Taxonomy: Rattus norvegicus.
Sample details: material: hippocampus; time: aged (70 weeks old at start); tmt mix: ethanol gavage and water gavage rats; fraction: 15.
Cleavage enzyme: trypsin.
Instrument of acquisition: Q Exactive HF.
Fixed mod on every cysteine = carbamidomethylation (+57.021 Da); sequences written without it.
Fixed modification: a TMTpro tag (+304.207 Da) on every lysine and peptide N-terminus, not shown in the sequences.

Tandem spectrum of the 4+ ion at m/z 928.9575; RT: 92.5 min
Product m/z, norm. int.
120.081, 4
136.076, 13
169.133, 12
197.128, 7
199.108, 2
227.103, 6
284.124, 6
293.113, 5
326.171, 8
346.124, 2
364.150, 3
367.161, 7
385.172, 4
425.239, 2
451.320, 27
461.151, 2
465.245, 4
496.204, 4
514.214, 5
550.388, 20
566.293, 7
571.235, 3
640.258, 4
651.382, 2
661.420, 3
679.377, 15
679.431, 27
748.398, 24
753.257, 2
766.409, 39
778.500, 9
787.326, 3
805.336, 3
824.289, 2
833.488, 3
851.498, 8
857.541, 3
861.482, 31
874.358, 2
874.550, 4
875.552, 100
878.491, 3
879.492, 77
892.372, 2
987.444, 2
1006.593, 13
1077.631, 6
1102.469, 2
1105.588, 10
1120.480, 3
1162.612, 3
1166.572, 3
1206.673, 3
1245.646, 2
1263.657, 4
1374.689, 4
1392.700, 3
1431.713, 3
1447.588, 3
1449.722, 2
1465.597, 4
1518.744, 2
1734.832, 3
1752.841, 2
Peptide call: CTLSLPEGTEGSFSIDSEEYEAMPVEVK [99%]
Modifications: only the fixed ones
Elemental formula: C149[13C]14H256N32[15N]4O57S2
Precursor mass error: -0.6 ppm
Matched intensity: 90%
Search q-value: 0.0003
Observed mass: 3711.801 Da
Interpreted peaks: imm F (120.081) | imm Y (136.076) | internal PV-CO (169.133) | internal PV (197.128) | internal PE-CO (199.108) | internal PE (227.103) | internal PEG (284.124) | internal EY (293.113) | internal PVE (326.171) | internal SEE (346.124) | internal YEA (364.150) | internal PEGT (385.172) | internal PVEV (425.239) | y(1) (451.320) | internal DSEE (461.151) | b(1) (465.245) | internal PEGTE (514.214) | y(2) (550.388) | b(2) (566.293) | internal PEGTEG (571.235) | a(3) (651.382) | y(3)-H2O (661.420) | b(3) (679.377) | y(3) (679.431) | b(4)-H2O (748.398) | b(4) (766.409) | y(4) (778.500) | a(5) (851.498) | y(5)-H2O (857.541) | b(5)-H2O (861.482) | y(5) (875.552) | b(5) (879.492) | y(6) (1006.593) | y(7) (1077.631) | b(7) (1105.588) | b(8) (1162.612) | y(8) (1206.673) | b(9)-H2O (1245.646) | b(9) (1263.657) | b(10)-H2O (1374.689) | b(10) (1392.700) | b(11)-H2O (1431.713) | b(11) (1449.722) | b(12)-H2O (1518.744) | b(14)-H2O (1752.841)